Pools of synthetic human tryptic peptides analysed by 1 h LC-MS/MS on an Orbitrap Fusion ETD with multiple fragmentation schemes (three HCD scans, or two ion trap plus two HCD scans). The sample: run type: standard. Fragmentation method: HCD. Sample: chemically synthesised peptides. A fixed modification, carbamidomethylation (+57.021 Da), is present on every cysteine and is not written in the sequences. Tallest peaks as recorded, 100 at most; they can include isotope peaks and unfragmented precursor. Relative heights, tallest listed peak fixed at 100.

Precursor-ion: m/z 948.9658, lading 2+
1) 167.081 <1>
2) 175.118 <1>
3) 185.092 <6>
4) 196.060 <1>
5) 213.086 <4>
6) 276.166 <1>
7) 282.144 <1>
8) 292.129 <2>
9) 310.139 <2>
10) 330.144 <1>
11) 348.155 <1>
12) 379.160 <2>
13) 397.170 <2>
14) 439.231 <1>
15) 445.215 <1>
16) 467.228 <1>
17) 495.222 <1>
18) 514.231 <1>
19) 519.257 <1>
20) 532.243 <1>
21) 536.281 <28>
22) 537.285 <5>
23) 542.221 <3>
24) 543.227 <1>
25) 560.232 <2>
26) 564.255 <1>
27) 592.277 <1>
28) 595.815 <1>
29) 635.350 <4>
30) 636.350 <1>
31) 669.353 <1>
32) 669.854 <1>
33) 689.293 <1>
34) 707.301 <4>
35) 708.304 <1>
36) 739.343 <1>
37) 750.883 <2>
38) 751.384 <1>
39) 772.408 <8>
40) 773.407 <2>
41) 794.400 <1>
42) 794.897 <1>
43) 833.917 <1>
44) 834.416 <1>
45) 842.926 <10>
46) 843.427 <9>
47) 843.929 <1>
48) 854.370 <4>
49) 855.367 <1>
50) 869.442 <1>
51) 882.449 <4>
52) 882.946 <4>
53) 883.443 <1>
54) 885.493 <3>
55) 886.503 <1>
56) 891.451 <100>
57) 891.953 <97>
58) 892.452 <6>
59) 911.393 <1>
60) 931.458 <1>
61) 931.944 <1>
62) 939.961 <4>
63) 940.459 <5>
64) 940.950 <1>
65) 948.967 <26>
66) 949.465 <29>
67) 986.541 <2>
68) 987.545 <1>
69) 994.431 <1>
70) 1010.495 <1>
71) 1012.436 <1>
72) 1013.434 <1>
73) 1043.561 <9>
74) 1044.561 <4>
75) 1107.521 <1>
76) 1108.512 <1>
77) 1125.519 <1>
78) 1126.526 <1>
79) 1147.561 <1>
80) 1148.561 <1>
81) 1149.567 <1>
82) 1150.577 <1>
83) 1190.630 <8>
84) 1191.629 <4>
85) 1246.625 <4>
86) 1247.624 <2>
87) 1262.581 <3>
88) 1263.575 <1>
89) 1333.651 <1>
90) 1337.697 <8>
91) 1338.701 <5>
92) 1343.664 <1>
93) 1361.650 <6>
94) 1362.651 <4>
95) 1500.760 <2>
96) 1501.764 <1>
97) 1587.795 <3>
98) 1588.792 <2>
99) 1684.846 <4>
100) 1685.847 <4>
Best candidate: DPPSYFFGTIHVPYTR (firm, 99%)
Precursor mass error: -1.9 ppm; Share of listed intensity explained: 96%; Cleavages seen: 15 of 15
Ion assignments:
175.118,y1
185.092,a2
213.086,b2
276.166,y2
282.144,a3
292.129,b3-H2O
310.139,b3
330.144,internal-PSY-H2O
348.155,internal-PSY
379.160,b4-H2O
397.170,b4
439.231,y3
495.222,internal-PSYF
519.257,y4-NH3
532.243,a5
536.281,y4
537.285,y4 isotope
542.221,b5-H2O
543.227,b5-H2O isotope
560.232,b5
592.277,internal-PPSYF
595.815,y10++
635.350,y5
636.350,y5 isotope
669.353,y11++
669.854,y11++ isotope
689.293,b6-H2O
707.301,b6
708.304,b6 isotope
739.343,internal-PPSYFF
750.883,y12++
751.384,y12++ isotope
772.408,y6
773.407,y6 isotope
794.400,y13++
794.897,y13++ isotope
833.917,y14-H2O++
834.416,y14-H2O++ isotope
842.926,y14++
843.427,y14++ isotope
843.929,y14++ 2nd isotope
854.370,b7
855.367,b7 isotope
882.449,y15-H2O++
882.946,y15-H2O++ isotope
883.443,y15-H2O++ 2nd isotope
885.493,y7
886.503,y7 isotope
891.451,y15++
891.953,y15++ isotope
892.452,y15++ 2nd isotope
911.393,b8
939.961,prec-H2O++
940.459,prec-NH3++
948.967,prec++
949.465,prec++ isotope
986.541,y8
987.545,y8 isotope
994.431,b9-H2O
1012.436,b9
1013.434,b9 isotope
1043.561,y9
1044.561,y9 isotope
1107.521,b10-H2O
1125.519,b10
1126.526,b10 isotope
1190.630,y10
1191.629,y10 isotope
1262.581,b11
1263.575,b11 isotope
1333.651,a12
1337.697,y11
1338.701,y11 isotope
1361.650,b12
1362.651,b12 isotope
1500.760,y12
1501.764,y12 isotope
1587.795,y13
1588.792,y13 isotope
1684.846,y14
1685.847,y14 isotope